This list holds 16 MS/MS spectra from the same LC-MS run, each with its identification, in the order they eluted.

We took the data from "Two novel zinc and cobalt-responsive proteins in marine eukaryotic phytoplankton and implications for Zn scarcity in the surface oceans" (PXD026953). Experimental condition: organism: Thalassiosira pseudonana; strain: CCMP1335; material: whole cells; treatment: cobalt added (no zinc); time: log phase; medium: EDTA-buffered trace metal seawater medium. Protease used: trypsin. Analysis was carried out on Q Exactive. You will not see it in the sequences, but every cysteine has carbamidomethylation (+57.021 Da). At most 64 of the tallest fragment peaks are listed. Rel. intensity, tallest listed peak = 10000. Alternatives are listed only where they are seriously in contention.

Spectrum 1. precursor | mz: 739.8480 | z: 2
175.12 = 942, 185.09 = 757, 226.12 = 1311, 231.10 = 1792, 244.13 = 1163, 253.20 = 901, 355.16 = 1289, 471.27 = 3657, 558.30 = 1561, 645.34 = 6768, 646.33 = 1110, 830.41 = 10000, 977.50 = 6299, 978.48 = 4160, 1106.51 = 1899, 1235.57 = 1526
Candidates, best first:
* AATEEFGQSSPQAR 99%
Mods: none
Bonds covered: 8 of 13
Order not shown by the fragments: A1-T3, G7-Q8, P11-A13
Annotated peaks: y1 = 175.12; y4 = 471.27; y5 = 558.30; y6 = 645.34; y8 = 830.41; y9 = 977.50; y10 = 1106.51; y11 = 1235.57; b3 = 244.13; b3-18 = 226.12; b4-18 = 355.16; int. SP = 185.09; int. TE = 231.10

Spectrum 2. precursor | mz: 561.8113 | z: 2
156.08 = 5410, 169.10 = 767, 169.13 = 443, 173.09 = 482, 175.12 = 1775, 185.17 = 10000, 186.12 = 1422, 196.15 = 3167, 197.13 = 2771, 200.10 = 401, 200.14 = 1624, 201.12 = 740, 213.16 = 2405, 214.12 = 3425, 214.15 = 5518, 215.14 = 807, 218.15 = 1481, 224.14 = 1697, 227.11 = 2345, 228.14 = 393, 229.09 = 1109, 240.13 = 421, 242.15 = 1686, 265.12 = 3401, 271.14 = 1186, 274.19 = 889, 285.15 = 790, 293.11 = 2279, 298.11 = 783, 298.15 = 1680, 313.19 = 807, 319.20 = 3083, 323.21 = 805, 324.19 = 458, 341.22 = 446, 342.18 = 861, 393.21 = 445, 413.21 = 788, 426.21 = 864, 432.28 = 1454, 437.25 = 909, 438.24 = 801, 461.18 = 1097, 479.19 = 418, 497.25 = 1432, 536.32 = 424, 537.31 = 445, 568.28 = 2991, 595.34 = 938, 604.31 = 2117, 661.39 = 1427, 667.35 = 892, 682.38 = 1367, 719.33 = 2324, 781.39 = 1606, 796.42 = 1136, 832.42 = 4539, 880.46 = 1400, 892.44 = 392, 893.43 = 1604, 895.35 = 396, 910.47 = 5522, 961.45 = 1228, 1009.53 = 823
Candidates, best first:
* LVNNSYITAK 99%
Mods: none
Bonds covered: 8 of 9
Order not shown by the fragments: A9-K10
Annotated peaks: y2 = 218.15; y3 = 319.20; y4 = 432.28; y5 = 595.34; y6 = 682.38; y7 = 796.42; y8 = 910.47; y9 = 1009.53; b2 = 213.16; y2-18 = 200.14; y2-17 = 201.12; y8-18 = 892.44; y8-17 = 893.43; a2 = 185.17; int. NNSY = 479.19

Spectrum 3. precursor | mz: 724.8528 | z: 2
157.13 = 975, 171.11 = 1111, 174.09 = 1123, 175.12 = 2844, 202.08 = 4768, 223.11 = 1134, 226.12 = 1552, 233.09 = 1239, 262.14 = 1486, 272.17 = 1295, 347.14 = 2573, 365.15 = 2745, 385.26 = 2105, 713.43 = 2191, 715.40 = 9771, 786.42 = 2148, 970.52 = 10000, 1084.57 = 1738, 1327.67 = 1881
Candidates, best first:
* NSYNPSAPGSVIDK 90%
Mods: none
Bonds covered: 5 of 13
Order not shown by the fragments: N1-S2, P5-A7, P8-I12, D13-K14
Annotated peaks: y2 = 262.14; y7 = 715.40; y10 = 970.52; y11 = 1084.57; b2 = 202.08; b3 = 365.15; b3-18 = 347.14; a2 = 174.09; int. APG = 226.12

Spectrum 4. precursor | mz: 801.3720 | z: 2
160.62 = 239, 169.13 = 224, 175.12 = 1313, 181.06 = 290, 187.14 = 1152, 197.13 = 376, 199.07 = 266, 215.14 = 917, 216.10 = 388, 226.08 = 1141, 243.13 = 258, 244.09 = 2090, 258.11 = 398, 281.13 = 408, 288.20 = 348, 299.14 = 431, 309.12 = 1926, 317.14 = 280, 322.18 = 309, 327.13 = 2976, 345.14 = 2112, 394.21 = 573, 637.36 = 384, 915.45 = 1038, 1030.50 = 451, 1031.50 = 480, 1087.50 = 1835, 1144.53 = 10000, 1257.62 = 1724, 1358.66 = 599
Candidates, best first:
* ENTIGGDDYTFTLR 99%
Mods: none
Bonds covered: 9 of 13
Order not shown by the fragments: E1-N2, D8-Y9, T10-T12
Annotated peaks: y1 = 175.12; y2 = 288.20; y5 = 637.36; y7 = 915.45; y8 = 1030.50; y9 = 1087.50; y10 = 1144.53; y11 = 1257.62; y12 = 1358.66; b2 = 244.09; b3 = 345.14; b2-18 = 226.08; b3-18 = 327.13; a2 = 216.10; a3 = 317.14; int. TI-28 = 187.14; int. TI-18 = 197.13; int. TI = 215.14; y8 iso1 = 1031.50

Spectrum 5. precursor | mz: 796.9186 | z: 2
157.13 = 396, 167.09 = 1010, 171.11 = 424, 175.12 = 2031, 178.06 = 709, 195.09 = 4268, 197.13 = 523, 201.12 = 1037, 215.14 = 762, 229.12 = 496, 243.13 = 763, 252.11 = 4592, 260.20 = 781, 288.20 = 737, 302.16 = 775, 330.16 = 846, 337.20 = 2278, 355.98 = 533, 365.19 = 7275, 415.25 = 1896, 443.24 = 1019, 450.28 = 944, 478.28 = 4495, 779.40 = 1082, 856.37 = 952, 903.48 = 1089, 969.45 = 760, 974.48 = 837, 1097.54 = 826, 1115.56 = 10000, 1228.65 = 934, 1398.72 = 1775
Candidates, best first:
* GHGLIPDADQTLDLK 90%
Mods: none
Bonds covered: 6 of 14
Order not shown by the fragments: G1-H2, P6-D7, A8-D13, L14-K15
Annotated peaks: y2 = 260.20; y8 = 903.48; y10 = 1115.56; y11 = 1228.65; b2 = 195.09; b3 = 252.11; b4 = 365.19; b5 = 478.28; y8-18(2+) = 443.24; y10-18 = 1097.54; a2 = 167.09; a4 = 337.20; a5 = 450.28; int. GL = 171.11; int. TL-18 = 197.13; int. LD-28 = 201.12; int. TL = 215.14; int. LD = 229.12

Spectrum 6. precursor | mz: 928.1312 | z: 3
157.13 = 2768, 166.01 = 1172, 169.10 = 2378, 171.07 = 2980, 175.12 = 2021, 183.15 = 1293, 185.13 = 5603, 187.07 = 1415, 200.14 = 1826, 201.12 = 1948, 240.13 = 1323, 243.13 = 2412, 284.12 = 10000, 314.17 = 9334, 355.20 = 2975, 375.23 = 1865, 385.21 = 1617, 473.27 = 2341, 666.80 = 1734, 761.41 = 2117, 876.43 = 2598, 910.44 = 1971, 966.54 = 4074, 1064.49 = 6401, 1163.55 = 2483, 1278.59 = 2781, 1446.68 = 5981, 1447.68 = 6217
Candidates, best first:
* IAEIAKPGDAIADAPADVGMDSVAELDK 90%
Mods: none
Bonds covered: 10 of 27
Order not shown by the fragments: I1-A2, I4-A10, I11-A14, P15-A16, G19-M20, S22-E25, L26-K28
Annotated peaks: y3 = 375.23; y7 = 761.41; y8 = 876.43; y10 = 1064.49; y11 = 1163.55; y12 = 1278.59; y14 = 1446.68; b2 = 185.13; b3 = 314.17; b10 = 966.54; y13-17(2+) = 666.80; a2 = 157.13; int. AP = 169.10; int. DA = 187.07; int. AK = 200.14; int. APA = 240.13; int. EI = 243.13; int. DAP = 284.12; int. AEIA = 385.21; y14 iso1 = 1447.68

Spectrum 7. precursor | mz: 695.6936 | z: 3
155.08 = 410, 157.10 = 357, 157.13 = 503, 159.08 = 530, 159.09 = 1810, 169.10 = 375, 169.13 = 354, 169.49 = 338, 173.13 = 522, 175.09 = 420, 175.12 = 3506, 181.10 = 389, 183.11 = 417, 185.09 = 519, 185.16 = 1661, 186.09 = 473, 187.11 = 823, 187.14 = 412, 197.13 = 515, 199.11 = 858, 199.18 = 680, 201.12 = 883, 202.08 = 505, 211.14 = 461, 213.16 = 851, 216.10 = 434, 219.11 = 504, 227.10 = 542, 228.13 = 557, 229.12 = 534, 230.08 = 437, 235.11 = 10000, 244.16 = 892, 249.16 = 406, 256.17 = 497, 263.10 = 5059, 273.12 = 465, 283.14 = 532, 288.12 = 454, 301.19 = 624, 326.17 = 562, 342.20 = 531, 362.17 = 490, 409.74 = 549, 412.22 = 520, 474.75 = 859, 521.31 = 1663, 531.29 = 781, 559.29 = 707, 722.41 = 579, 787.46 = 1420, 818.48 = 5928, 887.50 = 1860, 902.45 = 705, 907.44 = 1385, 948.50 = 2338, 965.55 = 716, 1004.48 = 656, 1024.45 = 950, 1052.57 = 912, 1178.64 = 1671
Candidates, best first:
* DFVSANLNTASFPTVNFIK 90%
Mods: none
Bonds covered: 6 of 18
Order not shown by the fragments: D1-F2, S4-A10, P13-V15, N16-K19
Annotated peaks: y4 = 521.31; y7 = 818.48; y7(2+) = 409.74; y8 = 965.55; y9 = 1052.57; b2 = 263.10; b3 = 362.17; y8-17 = 948.50; a2 = 235.11; int. SA = 159.08; int. VS-18 = 169.10; int. TV-28 = 173.13; int. PT-18 = 181.10; int. TV-18 = 183.11; int. AN = 186.09; int. VS = 187.11; int. PT = 199.11; int. TV = 201.12; int. NT = 216.10; int. NL = 228.13; int. SAN = 273.12; int. PTVNF = 559.29

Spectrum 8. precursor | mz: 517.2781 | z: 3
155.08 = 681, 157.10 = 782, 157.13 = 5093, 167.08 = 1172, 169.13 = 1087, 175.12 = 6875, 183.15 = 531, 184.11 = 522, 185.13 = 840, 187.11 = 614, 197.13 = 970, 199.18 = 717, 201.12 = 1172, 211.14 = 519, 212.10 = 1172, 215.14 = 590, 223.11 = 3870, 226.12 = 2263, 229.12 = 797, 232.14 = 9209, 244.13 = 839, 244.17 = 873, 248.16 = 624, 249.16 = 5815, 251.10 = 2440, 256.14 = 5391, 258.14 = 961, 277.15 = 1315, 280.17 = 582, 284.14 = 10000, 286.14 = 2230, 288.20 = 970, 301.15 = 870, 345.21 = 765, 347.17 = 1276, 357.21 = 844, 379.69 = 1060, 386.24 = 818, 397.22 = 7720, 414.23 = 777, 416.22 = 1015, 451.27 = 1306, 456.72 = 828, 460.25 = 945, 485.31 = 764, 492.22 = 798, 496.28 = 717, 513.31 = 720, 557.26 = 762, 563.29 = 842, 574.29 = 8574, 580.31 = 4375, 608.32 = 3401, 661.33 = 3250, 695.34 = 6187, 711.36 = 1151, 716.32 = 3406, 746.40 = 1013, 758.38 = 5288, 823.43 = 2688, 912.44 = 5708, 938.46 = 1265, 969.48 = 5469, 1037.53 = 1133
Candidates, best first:
* ALPWLPNPSNLDGR 99%
Mods: none
Bonds covered: 9 of 13
Order not shown by the fragments: A1-L2, P3-L5, P6-N7
Annotated peaks: y1 = 175.12; y2 = 232.14; y3 = 347.17; y4 = 460.25; y5 = 574.29; y6 = 661.33; y7 = 758.38; y7(2+) = 379.69; y9 = 969.48; b2 = 185.13; y5-17 = 557.26; a2 = 157.13; int. LDG = 286.14; int. LPW = 397.22; int. PWLPN = 608.32

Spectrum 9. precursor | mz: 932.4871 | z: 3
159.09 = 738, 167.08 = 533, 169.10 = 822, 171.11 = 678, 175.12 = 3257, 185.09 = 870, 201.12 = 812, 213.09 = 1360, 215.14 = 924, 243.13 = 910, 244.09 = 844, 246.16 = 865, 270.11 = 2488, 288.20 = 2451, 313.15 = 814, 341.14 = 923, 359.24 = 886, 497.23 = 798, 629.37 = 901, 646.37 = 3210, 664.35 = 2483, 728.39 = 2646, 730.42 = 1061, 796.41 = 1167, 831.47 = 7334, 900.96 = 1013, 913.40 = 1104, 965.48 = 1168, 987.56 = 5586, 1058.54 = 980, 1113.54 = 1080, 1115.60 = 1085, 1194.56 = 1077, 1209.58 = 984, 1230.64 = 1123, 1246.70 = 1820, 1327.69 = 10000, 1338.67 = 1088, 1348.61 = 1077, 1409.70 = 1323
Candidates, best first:
* GLDQTIQDEIIEIPDGAGVTTAQALAR 90%
Mods: none
Bonds covered: 11 of 26
Order not shown by the fragments: G1-L2, D3-I10, I11-I13, D15-A17, G18-V19, A22-A24
Annotated peaks: y1 = 175.12; y2 = 246.16; y3 = 359.24; y6 = 629.37; y7 = 730.42; y8 = 831.47; y10 = 987.56; y13 = 1230.64; y14 = 1327.69; y14(2+) = 664.35; b2 = 171.11; b10 = 1113.54; b5-18 = 497.23; int. PD-28 = 185.09; int. VT = 201.12; int. PD = 213.09; int. TI = 215.14; int. EI = 243.13; int. DQ = 244.09; int. PDG = 270.11; int. PDGA = 341.14

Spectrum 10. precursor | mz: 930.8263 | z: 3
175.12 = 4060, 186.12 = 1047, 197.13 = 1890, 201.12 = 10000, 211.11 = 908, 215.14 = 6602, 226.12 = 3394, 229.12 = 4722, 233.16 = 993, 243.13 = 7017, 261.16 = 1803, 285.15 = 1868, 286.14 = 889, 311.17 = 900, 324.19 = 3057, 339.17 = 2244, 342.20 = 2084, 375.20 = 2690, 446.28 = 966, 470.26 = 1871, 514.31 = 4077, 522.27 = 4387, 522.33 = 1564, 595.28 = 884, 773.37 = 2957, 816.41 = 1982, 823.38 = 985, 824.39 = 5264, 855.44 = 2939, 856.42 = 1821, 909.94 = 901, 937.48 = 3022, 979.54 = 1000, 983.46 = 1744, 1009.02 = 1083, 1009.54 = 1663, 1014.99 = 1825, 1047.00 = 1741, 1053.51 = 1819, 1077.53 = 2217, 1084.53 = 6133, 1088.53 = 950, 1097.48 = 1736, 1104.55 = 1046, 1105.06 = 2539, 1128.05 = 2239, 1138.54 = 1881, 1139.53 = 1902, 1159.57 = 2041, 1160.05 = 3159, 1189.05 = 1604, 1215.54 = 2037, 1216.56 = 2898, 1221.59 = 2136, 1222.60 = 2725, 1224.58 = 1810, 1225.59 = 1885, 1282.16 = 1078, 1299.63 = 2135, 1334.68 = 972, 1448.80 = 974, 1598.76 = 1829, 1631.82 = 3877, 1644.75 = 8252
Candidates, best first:
* EVGALLGNIIVNPSNPNPQFSDPNKR 90%
Mods: none
Bonds covered: 9 of 25
Order not shown by the fragments: E1-V2, A4-L5, G7-V11, N12-N15, P16-N17, P18-D22, P23-K25
Annotated peaks: y1 = 175.12; y4 = 514.31; y9 = 1088.53; y11 = 1299.63; y15(2+) = 856.42; y20(2+) = 1104.55; b2 = 229.12; b3 = 286.14; b5 = 470.26; b2-18 = 211.11; b4-18 = 339.17; a2 = 201.12; int. LGN = 285.15; int. VNP = 311.17; y20(2+) iso1 = 1105.06
Probably co-isolated: ELVATGNGGAFKPGFQMGGDFSVPSYR [z=3] - b2 = 243.13; b3 = 342.20; y4 = 522.27; y7 = 855.44; y15 = 1644.75

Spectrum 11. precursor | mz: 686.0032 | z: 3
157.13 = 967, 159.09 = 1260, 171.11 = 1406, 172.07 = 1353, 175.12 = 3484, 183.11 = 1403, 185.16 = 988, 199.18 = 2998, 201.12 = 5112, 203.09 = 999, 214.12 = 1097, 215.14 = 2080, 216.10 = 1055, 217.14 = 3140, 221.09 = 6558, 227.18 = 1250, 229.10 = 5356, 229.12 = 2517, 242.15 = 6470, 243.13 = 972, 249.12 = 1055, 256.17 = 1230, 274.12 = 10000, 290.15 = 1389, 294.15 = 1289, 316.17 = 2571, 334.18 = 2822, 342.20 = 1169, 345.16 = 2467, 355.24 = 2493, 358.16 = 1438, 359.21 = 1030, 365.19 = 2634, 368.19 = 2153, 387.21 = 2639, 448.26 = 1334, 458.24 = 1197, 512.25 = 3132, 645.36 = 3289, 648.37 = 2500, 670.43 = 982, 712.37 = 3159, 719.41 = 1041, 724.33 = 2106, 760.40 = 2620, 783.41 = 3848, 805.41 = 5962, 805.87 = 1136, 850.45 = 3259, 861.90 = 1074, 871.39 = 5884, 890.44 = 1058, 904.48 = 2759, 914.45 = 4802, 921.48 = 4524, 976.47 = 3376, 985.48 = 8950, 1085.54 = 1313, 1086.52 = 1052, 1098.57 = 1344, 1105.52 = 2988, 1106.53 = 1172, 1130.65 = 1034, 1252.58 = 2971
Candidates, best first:
* YGLIDIEFETDDGRPTSK 90%
Mods: none
Bonds covered: 7 of 17
Order not shown by the fragments: Y1-G2, I4-E7, T10-D11, G13-K18
Annotated peaks: y6 = 645.36; y7 = 760.40; y9 = 976.47; y10 = 1105.52; y11 = 1252.58; b2 = 221.09; b3 = 334.18; b2-18 = 203.09; b3-18 = 316.17

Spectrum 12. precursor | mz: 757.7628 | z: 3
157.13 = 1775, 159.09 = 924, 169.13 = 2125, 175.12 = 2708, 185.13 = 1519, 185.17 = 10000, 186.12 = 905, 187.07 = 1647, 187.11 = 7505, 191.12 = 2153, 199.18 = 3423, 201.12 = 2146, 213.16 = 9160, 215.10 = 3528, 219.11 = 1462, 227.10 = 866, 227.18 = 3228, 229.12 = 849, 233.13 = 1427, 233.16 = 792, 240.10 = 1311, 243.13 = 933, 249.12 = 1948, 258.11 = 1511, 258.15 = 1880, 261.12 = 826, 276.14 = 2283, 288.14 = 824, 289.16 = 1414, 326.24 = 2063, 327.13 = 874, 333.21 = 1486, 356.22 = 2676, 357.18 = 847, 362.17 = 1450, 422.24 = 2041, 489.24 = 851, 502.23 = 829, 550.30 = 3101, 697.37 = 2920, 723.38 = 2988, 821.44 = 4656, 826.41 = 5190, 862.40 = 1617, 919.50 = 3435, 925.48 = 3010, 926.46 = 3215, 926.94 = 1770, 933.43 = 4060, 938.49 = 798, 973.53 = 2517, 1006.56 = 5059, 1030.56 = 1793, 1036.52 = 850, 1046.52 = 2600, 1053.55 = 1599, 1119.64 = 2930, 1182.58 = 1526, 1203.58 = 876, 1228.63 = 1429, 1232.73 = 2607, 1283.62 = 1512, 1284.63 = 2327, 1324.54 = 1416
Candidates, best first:
* VLLANNDGEILIGKPYLDSVK 90%
Mods: none
Bonds covered: 8 of 20
Order not shown by the fragments: V1-L2, A4-E9, G13-K14, P15-D18, S19-K21
Annotated peaks: y3 = 333.21; y7 = 821.44; y9 = 1006.56; y10 = 1119.64; y11 = 1232.73; y18(2+) = 973.53; b2 = 213.16; b3 = 326.24; b9 = 926.46; a2 = 185.17; int. EIL = 356.22; int. PYLD = 489.24
Probably co-isolated: DVFTGIGAEVTEQVEFGAFQK [z=3] - b2 = 215.10; b3 = 362.17; y3 = 422.24; y5 = 550.30; y6 = 697.37; y7 = 826.41; y8 = 925.48; y9 = 1053.55; y10 = 1182.58

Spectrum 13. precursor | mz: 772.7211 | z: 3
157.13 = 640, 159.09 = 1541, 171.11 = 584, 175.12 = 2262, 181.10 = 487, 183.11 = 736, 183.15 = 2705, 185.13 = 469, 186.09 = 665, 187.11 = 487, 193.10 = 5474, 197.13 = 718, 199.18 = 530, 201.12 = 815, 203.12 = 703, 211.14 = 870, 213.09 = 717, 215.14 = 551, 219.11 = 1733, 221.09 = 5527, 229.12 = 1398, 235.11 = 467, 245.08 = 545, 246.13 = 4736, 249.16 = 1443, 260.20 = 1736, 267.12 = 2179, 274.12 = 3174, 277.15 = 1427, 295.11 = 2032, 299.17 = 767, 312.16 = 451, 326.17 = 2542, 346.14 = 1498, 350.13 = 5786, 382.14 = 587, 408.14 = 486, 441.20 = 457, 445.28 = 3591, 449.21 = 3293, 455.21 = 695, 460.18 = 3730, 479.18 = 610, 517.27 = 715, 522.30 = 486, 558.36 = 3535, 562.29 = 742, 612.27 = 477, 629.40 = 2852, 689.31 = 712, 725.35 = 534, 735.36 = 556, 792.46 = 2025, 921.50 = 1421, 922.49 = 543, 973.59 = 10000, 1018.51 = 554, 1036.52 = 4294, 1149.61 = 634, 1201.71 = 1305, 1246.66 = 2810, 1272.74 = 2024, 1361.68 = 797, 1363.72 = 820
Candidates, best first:
* GYEVIYMVDPIDEYAIGQLK 99%
Mods: none
Bonds covered: 15 of 19
Order not shown by the fragments: G1-Y2, M7-V8, G17-Q18, L19-K20
Annotated peaks: y2 = 260.20; y4 = 445.28; y5 = 558.36; y6 = 629.40; y7 = 792.46; y8 = 921.50; y9 = 1036.52; y10 = 1149.61; y11 = 1246.66; y12 = 1361.68; b2 = 221.09; b3 = 350.13; b4 = 449.21; b5 = 562.29; b6 = 725.35; y9-18 = 1018.51; a2 = 193.10; int. AI-28 = 157.13; int. IG = 171.11; int. PI-28 = 183.15; int. AI = 185.13; int. GQ = 186.09; int. EV-28 = 201.12; int. PI = 211.14; int. DP = 213.09; int. EV = 229.12; int. YA = 235.11; int. DE = 245.08; int. IY-28 = 249.16; int. YM-28 = 267.12; int. IY = 277.15; int. YM = 295.11; int. IGQ = 299.17; int. VDP = 312.16; int. DPI = 326.17; int. MVD = 346.14; int. DEY = 408.14; int. PIDE = 455.21; int. DEYA = 479.18; int. PIDEYA = 689.31

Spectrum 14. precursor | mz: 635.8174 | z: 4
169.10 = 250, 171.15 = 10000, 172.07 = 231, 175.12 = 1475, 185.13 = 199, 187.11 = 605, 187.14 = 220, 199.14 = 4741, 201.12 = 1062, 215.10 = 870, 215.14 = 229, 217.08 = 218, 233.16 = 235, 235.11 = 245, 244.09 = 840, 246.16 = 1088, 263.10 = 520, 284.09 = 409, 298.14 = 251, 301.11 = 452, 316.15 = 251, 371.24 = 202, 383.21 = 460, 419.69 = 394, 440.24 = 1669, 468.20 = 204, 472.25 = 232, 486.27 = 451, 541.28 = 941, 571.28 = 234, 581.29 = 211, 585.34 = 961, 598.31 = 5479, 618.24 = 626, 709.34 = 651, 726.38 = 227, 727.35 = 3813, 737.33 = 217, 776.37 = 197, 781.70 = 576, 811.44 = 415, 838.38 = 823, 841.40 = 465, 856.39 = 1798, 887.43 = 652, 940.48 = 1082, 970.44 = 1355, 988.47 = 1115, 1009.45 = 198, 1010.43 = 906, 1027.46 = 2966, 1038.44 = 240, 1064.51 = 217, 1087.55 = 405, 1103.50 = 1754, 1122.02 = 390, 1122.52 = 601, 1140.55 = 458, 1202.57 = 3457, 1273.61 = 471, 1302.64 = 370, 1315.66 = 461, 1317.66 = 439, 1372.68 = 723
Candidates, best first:
* VVVDTLRPEEFDLGNEEGTGHAR 99%
Mods: none
Bonds covered: 14 of 22
Order not shown by the fragments: T5-D12
Annotated peaks: y1 = 175.12; y2 = 246.16; y3 = 383.21; y4 = 440.24; y5 = 541.28; y6 = 598.31; y7 = 727.35; y8 = 856.39; y9 = 970.44; y10 = 1027.46; y11 = 1140.55; y19(2+) = 1064.51; y20(2+) = 1122.02; b2 = 199.14; y6-17 = 581.29; y7-18 = 709.34; y8-18 = 838.38; y8-18(2+) = 419.69; y10-18 = 1009.45; y10-17 = 1010.43; y11-18 = 1122.52; a2 = 171.15; int. GN = 172.07; int. VD-28 = 187.11; int. TL-28 = 187.14; int. VD = 215.10; int. TL = 215.14; int. DT = 217.08; int. FD-28 = 235.11; int. NE = 244.09; int. FD = 263.10; int. VDT-18 = 298.14; int. GNE = 301.11; int. VDT = 316.15; int. TLR = 371.24; int. DTLR = 486.27; int. PEEFD = 618.24

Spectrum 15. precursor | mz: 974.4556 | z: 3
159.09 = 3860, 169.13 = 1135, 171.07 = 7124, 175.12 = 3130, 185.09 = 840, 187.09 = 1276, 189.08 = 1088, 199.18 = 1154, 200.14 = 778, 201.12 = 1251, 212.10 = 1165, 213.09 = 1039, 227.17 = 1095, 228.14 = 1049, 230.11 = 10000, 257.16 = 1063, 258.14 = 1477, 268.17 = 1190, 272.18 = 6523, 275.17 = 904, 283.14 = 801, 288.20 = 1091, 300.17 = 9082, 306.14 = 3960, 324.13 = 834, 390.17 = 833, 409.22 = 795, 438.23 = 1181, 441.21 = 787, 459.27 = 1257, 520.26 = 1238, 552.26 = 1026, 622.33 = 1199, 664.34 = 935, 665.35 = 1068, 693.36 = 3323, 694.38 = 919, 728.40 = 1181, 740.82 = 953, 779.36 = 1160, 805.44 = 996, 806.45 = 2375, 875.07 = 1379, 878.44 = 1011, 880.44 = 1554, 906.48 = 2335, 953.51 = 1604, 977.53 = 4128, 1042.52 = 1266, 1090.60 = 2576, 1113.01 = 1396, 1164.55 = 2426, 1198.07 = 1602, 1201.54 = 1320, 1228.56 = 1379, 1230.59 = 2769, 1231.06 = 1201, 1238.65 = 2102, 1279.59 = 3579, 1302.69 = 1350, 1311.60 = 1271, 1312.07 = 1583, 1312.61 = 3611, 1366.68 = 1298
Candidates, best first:
* IWYGIATAHDLEAHDGM[Oxidation]TEENLYQK 90%
Mods: oxidation on M17
Bonds covered: 7 of 24
Order not shown by the fragments: I1-W2, Y3-G4, I5-A13, H14-D15, G16-E20, N21-L22, Q24-K25
Annotated peaks: y2 = 275.17; y3 = 438.23; y5 = 665.35; y10 = 1228.56; y12(2+) = 740.82; y21(2+) = 1201.54; y23(2+) = 1311.60; b2 = 300.17; b4 = 520.26; y2-18 = 257.16; y2-17 = 258.14; y11-64 = 1279.59; a2 = 272.18; immonium W = 159.09

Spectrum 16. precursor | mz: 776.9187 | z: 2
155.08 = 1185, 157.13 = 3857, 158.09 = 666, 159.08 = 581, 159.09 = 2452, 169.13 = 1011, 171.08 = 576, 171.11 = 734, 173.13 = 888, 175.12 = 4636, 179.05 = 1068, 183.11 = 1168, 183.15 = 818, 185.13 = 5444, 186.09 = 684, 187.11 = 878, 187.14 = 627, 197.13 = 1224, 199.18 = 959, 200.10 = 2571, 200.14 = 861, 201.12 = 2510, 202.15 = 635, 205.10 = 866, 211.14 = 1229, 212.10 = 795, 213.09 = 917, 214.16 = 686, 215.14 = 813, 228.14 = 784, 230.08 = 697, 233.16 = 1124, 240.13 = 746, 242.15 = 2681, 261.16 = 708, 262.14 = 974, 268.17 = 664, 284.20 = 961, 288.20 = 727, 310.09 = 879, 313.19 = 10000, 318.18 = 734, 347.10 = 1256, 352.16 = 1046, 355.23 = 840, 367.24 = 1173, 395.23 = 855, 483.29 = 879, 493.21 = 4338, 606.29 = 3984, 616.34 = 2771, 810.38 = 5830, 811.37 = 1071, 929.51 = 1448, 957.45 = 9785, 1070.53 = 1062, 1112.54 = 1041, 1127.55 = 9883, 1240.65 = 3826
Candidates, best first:
* LAQLGIFGFLCADK 90%
Mods: only the fixed ones
Bonds covered: 9 of 13
Order not shown by the fragments: L1-A2, G8-F9, C11-A12, D13-K14
Annotated peaks: y2 = 262.14; y4 = 493.21; y5 = 606.29; y7 = 810.38; y8 = 957.45; y9 = 1070.53; y10 = 1127.55; y11 = 1240.65; b2 = 185.13; b3 = 313.19; b5 = 483.29; b9-18 = 929.51; a2 = 157.13; int. LG = 171.11; int. AQ = 200.10; int. FG = 205.10; int. QL-28 = 214.16; int. QL = 242.15; int. LGI = 284.20; int. GIF = 318.18; int. CAD = 347.10